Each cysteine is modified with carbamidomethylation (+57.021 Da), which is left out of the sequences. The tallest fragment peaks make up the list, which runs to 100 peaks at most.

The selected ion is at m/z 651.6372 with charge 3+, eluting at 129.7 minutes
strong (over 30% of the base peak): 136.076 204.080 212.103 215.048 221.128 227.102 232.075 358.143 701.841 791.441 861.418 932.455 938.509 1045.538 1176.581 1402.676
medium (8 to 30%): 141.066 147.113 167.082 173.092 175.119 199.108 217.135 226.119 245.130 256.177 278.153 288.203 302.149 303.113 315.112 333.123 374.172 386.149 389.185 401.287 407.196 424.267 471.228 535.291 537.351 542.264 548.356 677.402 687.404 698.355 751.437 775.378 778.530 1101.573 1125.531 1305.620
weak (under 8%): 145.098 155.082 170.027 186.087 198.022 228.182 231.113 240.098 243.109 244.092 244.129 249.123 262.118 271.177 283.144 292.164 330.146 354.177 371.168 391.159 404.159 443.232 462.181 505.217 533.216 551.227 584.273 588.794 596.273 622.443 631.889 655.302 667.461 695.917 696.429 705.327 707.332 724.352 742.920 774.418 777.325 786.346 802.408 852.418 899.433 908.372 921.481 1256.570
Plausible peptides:
1. ACATFPEMLAYYKEMK (confident)
Mass error: +0.8 ppm
Source protein: Uncharacterized protein (LtaPh_1504100, A0A640KC04)
Location: 76-91
Organism: Leishmania tarentolae
Precursor neutral mass: 1951.890 Da
Order taken from the database: A1-C2
Annotation: 136.076 Y immonium; 145.098 internal-AT-28; 147.113 y_1; 155.082 internal-AT-18; 173.092 internal-AT; 199.108 internal-PE-28; 204.080 a_2; 217.135 internal-FP-28; 221.128 internal-TF-28; 227.102 internal-PE; 231.113 internal-TF-18; 232.075 b_2; 245.130 internal-FP; 249.123 internal-TF; 278.153 y_2; 292.164 internal-YK; 303.113 b_3; 315.112 internal-CAT-18; 333.123 internal-CAT; 358.143 internal-PEM; 374.172 internal-FPE; 386.149 b_4-18; 389.185 y_3-18; 404.159 b_4; 407.196 y_3; 471.228 internal-PEML; 533.216 b_5-18; 535.291 y_4; 542.264 internal-PEMLA; 551.227 b_5; 584.273 internal-YYKE; 588.794 y_9(2+); 698.355 y_5; 701.841 y_11(2+); 705.327 internal-PEMLAY; 775.378 y_12(2+); 777.325 b_7; 852.418 y_14-18(2+); 861.418 y_6; 908.372 b_8; 932.455 y_7; 1045.538 y_8; 1176.581 y_9; 1305.620 y_10; 1402.676 y_11
Likely co-fragmented peptide: RVPALLKPQQGGQQYFNEFLIR (4+, m/z 651.36): 175.119 y_1; 256.177 b_2; 288.203 y_2; 401.287 y_3; 424.267 b_4; 537.351 b_5; 548.356 y_4; 677.402 y_5; 778.530 b_7; 791.441 y_6; 938.509 y_7; 1101.573 y_8

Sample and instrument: Species listed for the study: Leishmania tarentolae and Trypanosoma cruzi cruzi. Digestion enzyme: trypsin. Fragmentation was carried out by HCD, with Q Exactive as the instrument.